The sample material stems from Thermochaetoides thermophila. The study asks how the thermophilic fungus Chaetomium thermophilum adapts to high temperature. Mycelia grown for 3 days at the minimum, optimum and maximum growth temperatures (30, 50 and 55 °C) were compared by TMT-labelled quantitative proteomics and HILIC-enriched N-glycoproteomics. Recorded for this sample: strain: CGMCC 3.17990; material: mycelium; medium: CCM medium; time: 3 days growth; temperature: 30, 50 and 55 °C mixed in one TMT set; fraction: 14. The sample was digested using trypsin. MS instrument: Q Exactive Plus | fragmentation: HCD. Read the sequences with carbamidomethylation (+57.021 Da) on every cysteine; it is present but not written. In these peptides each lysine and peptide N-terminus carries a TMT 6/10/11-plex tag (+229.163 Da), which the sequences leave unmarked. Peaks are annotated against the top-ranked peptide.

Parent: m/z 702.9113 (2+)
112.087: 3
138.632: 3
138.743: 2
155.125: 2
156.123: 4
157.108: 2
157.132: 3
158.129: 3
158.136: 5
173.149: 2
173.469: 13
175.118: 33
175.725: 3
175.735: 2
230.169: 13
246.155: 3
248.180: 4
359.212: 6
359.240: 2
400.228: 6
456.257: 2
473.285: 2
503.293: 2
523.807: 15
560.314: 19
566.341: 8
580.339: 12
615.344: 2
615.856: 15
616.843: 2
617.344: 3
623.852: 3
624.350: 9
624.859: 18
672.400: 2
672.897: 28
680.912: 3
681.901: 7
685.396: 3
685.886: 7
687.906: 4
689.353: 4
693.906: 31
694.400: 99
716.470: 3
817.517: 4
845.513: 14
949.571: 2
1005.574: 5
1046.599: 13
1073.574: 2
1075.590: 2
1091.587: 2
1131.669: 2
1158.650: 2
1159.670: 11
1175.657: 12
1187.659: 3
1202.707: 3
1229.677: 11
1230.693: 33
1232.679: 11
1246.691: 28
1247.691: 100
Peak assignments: 175.12 y1; 246.16 y2; 359.24 y3; 473.29 y4; 560.31 y5; 689.35 y6; 359.21 b1; 716.47 b2; 845.51 b3; 1159.67 b6; 580.34 b6(2+); 615.86 b7(2+); 157.11 y1-H2O; 456.26 y4-NH3; 817.52 a3; 1131.67 a6; 693.91 precursor-H2O(2+); 694.40 precursor-NH3(2+); 112.09 immonium R-NH3; 230.17 intact tag
First choice: EKESNLAR
Estimated probability: 0.99
Could also be: n/a
Modifications: only the fixed ones | Chemical formula: C54[13C]8H107N15[15N]2O19 | Theoretical neutral mass: 1403.8138 Da | Error: -4.1 ppm | Matched intensity: 41% | Neutral mass: 1403.808 Da | Residues the ladder does not order: none